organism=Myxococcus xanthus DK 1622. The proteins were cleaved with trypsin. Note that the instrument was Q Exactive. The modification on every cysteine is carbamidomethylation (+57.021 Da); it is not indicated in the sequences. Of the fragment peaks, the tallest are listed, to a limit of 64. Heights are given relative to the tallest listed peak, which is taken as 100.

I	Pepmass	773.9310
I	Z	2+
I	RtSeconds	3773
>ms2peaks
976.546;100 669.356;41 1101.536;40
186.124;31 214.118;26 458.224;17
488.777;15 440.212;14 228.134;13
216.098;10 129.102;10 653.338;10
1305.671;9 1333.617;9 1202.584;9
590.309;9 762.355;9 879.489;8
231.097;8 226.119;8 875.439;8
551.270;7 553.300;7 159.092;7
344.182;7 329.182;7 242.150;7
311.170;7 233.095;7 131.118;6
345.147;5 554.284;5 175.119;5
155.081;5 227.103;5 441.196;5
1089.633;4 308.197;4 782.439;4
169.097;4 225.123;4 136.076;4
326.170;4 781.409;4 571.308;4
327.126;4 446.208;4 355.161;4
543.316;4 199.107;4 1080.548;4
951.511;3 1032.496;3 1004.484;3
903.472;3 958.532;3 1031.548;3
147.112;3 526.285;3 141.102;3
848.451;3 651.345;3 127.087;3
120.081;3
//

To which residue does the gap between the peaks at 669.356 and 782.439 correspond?
The peaks are 113.083 apart, matching leucine or isoleucine (L/I) with residue mass 113.084.

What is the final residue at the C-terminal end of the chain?
The residue is lysine (K).

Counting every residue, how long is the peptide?
Length: 15 residues.

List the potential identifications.
LNTELPPLPPAAEGK - 99%

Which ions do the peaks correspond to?
y1 = 147.112; y7 = 669.356; y8 = 782.439; y9 = 879.489; y10 = 976.546; y10++ = 488.777; y11 = 1089.633; b2 = 228.134; b3 = 329.182; b4 = 458.224; b5 = 571.308; y1-H2O = 129.102; y2-H2O = 186.124; b3-H2O = 311.170; b4-H2O = 440.212; b4-NH3 = 441.196; b5-H2O = 553.300; b5-NH3 = 554.284; b9-NH3 = 958.532; a5 = 543.316; internal PA-CO = 141.102; internal PA = 169.097; internal NT = 216.098; internal TE = 231.097; internal LPP = 308.197; internal TEL-H2O = 326.170; internal TEL = 344.182
Apparently also in the isolation window: NVMTPELGDALCAR, charge 2, m/z 773.88; its peaks: y1 = 175.119; b2 = 214.118; b4 = 446.208; y5 = 590.309; y7 = 762.355; y8 = 875.439; y9 = 1004.484; y10 = 1101.536; y11 = 1202.584; y12 = 1333.617